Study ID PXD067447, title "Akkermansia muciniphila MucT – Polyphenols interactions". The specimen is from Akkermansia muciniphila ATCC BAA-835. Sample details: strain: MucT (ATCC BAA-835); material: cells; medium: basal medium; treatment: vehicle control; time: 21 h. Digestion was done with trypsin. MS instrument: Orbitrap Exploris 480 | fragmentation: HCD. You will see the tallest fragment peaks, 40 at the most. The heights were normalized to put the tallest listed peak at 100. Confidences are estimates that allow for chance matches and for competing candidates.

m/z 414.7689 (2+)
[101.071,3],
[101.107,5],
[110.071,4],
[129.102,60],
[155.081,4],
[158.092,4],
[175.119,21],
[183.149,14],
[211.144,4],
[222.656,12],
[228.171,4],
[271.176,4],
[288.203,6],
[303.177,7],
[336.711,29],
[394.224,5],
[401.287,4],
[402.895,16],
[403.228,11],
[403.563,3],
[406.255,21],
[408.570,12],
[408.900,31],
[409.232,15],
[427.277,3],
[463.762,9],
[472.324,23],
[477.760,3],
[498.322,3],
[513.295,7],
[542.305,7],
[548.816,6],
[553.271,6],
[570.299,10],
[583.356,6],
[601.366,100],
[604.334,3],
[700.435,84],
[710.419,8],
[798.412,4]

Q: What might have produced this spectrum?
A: KVEALIR (99%)

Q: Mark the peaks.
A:
175.119: y1 +R
288.203: y2 +I
401.287: y3 +L
472.324: y4 +A
601.366: y5 +E
700.435: y6 +V
228.171: b2 +KV
158.092: y1-NH3
271.176: y2-NH3
583.356: y5-H2O
211.144: b2-NH3
101.107: a1
406.255: precursor-NH3++

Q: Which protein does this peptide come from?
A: Probable nicotinate-nucleotide adenylyltransferase (nadD, B2UNB7), residues 177 to 183.

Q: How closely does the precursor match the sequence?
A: Error in ppm: +0.4 (calculated m/z 414.7687).